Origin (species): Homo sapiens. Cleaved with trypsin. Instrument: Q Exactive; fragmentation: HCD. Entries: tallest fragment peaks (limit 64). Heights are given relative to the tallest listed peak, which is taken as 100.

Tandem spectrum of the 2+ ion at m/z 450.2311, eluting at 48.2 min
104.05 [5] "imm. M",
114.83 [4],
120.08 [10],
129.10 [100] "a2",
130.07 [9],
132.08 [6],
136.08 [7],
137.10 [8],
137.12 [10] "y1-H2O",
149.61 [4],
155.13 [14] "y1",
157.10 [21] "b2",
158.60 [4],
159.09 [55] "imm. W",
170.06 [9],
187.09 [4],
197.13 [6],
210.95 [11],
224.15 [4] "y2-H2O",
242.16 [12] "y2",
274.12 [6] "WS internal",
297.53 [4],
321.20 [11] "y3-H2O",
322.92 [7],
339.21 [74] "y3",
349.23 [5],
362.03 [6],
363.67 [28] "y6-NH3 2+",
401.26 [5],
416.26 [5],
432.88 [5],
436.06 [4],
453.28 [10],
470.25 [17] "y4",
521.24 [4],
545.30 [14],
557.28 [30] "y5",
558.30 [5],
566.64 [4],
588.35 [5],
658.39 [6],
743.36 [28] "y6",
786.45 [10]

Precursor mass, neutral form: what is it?
Taking the proton mass 1.00728 off the m/z and then multiplying by 2 gives 898.448 Da.

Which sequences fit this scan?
{"GVWSMPSK(+8.01)": "almost certain, 99%"}

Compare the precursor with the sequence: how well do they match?
m/z (calc) = 450.2304; error = +1.6 ppm.

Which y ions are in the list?
y1, y2, y3, y4, y5 and y6.

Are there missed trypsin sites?
It has none.